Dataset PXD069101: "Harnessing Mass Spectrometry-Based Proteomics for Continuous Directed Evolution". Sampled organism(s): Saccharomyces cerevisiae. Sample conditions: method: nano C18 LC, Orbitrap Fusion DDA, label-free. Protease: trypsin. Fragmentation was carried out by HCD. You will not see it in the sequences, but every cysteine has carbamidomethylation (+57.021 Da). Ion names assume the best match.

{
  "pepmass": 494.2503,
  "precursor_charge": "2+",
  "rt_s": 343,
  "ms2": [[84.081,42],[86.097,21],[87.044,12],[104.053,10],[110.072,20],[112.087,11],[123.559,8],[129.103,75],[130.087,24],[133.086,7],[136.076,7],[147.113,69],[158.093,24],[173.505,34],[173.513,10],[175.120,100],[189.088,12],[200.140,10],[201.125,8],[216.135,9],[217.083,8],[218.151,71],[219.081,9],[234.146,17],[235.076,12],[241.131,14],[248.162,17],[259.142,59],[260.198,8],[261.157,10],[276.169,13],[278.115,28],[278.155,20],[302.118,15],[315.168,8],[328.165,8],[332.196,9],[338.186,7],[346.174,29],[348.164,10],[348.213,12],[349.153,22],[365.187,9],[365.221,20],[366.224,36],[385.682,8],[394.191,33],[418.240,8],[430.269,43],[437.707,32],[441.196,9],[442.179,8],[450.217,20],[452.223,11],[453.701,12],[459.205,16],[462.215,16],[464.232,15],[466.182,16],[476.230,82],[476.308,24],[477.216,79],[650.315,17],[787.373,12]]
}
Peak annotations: y1 147.11, y2 248.16, y6 650.32, y7 787.37, y7(2+) 394.19, y8(2+) 437.71, b2 201.13, b3 338.19, y1-H2O 129.10, y1-NH3 130.09, Imm-K-NH3 84.08, Imm-L/I 86.10, Imm-H 110.07
ID: LSHNSNSTK (99%)
PTMs: none | Calculated mass: 986.4781 Da | Precursor error: +8.0 ppm | Intensity explained: 26% | Cleavages seen: 5 of 8 | Source protein: S-formylglutathione hydrolase (YJL068C, P40363) | Position in protein: 17-25 | Organism: Saccharomyces cerevisiae | Precursor neutral mass: 986.486 Da